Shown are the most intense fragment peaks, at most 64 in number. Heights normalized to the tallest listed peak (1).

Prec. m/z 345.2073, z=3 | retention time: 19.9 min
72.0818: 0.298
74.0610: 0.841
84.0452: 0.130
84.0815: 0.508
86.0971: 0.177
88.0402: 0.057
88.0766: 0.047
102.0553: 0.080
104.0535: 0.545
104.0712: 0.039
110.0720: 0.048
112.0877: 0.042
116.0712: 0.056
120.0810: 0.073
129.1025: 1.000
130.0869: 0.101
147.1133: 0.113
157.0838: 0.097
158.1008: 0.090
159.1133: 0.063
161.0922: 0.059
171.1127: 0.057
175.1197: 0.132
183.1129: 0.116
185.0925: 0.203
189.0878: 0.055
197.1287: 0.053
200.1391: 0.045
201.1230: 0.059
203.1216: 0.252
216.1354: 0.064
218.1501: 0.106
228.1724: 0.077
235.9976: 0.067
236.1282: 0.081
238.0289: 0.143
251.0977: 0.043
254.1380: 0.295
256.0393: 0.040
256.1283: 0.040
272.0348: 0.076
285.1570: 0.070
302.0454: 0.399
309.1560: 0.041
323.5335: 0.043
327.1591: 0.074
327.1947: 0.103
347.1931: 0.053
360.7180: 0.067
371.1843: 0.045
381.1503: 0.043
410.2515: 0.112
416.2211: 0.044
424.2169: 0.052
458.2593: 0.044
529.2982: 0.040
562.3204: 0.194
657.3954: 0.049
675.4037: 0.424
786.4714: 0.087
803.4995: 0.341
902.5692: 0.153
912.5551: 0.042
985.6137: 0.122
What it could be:
1) MVKLSKEAK, probability 99%
Error: -0.1 ppm; Bond coverage: 7 of 8; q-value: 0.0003; From protein: Mitochondrial import receptor subunit TOM7 homolog (TOMM7, Q9P0U1); Neutral mass: 1032.600 Da; Residues the ladder does not order: S5-K6
Ions assigned:
imm(V): 72.0818
y1 2+: 74.0610
imm(E-H2O): 84.0452
imm(K-NH3): 84.0815
imm(L/I): 86.0971
imm(E): 102.0553
imm(M): 104.0535
y1-H2O: 129.1025
y1-NH3: 130.0869
y1: 147.1133
y2-H2O: 200.1391
y2-NH3: 201.1230
a2: 203.1216
internal SK: 216.1354
y2: 218.1501
internal VK: 228.1724
y3: 347.1931
y4-NH3: 458.2593
y5: 562.3204
y6-H2O: 657.3954
y6: 675.4037
y7-NH3: 786.4714
y7: 803.4995
y8: 902.5692

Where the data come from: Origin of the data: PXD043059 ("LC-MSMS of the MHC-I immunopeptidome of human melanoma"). Sample source (organism): Homo sapiens. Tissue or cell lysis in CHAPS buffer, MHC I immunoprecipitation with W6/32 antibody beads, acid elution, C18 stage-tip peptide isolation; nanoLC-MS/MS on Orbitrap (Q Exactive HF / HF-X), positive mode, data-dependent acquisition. Recorded for this sample: extract: MHC class I immunoprecipitated peptides. The analysis was done without digesting the sample with a protease.